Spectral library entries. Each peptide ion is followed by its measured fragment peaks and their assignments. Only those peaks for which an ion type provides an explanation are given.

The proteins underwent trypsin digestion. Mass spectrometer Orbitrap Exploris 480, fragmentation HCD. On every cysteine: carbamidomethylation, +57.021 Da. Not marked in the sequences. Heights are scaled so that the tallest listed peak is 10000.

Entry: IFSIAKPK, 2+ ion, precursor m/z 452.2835
120.080:10000[imm. F]  129.102:9341[y1-H2O]  130.086:1027[y1-NH3]  147.112:1913[y1]  173.128:1251[int(SI-CO)]  183.112:288[int(SI-H2O)]  200.138:5488[int(AK)]  201.123:1449[int(SI)]  207.112:301[int(FS-CO)]  226.154:723[y2-H2O]
233.164:8345[a2]  235.106:671[int(FS)]  244.164:3008[y2]  254.149:300[int(SIA-H2O)]  261.158:2139[b2]  272.159:886[int(SIA)]  330.180:1262[b3-H2O]  348.191:947[b3]  372.257:981[y3]  386.738:308[y7-H2O 2+]
395.745:399[y7 2+]  400.255:485[int(SIAK)]  419.227:674[int(FSIA)]  443.296:1610[y4]  556.379:1340[y5]  643.411:7812[y6]  772.472:472[y7-H2O]  790.479:2686[y7]
Match confidence: confident, 99%

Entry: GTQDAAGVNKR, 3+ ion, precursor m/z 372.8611
115.086:881[int(AA-CO)]  131.081:6924[a2]  141.065:3110[b2-H2O]  143.081:1575[int(AA)]  158.092:899[y1-NH3]  159.076:6265[b2]  175.118:4209[y1]  187.070:2705[int(DA)]  244.091:1405[int(QD)]  258.666:768[y4 2+]
269.124:612[b3-H2O]  287.175:3877[y5 2+]  303.212:1362[y2]  315.128:1083[int(QDA)]  322.694:5938[y6 2+]  358.212:3110[y7 2+]  400.227:1083[y3-NH3]  415.725:2622[y8 2+]  417.254:6206[y3]  455.187:736[b5-H2O]
470.749:4512[y9-H2O 2+]  471.243:6836[y9-NH3 2+]  516.323:1705[y4]  556.323:969[y5-NH3]  573.343:10000[y5]  627.350:579[y6-NH3]  644.380:5874[y6]  715.416:3384[y7]  830.449:1232[y8]
Match confidence: confident, 99%